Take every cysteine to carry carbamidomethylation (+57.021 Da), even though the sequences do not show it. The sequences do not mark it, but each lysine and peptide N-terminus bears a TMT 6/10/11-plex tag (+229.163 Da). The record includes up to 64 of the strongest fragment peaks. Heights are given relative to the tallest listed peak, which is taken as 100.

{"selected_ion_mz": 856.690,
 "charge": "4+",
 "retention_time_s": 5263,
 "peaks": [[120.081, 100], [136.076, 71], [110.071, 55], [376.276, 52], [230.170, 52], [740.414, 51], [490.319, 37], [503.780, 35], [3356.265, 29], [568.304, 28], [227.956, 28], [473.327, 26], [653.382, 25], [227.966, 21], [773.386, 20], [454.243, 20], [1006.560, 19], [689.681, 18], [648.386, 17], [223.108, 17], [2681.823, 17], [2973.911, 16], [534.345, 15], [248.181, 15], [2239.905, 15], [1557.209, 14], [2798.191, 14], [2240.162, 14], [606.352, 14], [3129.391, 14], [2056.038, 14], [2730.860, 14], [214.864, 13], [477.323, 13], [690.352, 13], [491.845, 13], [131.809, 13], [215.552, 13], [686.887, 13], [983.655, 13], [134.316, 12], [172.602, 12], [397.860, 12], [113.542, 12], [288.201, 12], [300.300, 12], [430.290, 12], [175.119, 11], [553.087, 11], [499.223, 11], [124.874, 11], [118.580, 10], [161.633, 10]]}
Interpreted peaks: 376.276 -> y1+ +K, 490.319 -> y2+ +N, 653.382 -> y3+ +Y, 740.414 -> y4+ +S, 568.304 -> b3+ +NSH, 454.243 -> b6++ +PIE, 1006.560 -> b7+ +V, 503.780 -> b7++, 689.681 -> b17+++, 110.071 -> H immonium, 120.081 -> F immonium, 136.076 -> Y immonium, 230.170 -> whole tag
Top hit: NSHPIEVPVGHPSEIDEIFDEISYNK 90%
Mods: only the fixed ones; Chemical formula: C148[13C]8H237N35[15N]2O49; Theoretical neutral mass: 3422.7400 Da; Matched intensity: 49%; Cleavages seen: 8 of 25; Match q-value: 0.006; Measured neutral mass: 3422.731 Da; Order not shown by the fragments: N1-H3, P4-E6, P8-E17, I18-I22

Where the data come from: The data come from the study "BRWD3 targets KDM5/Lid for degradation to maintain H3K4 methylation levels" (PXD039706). This one is from Drosophila melanogaster. Protease for the digest: trypsin. Spectra from Orbitrap Fusion, fragmentation method HCD.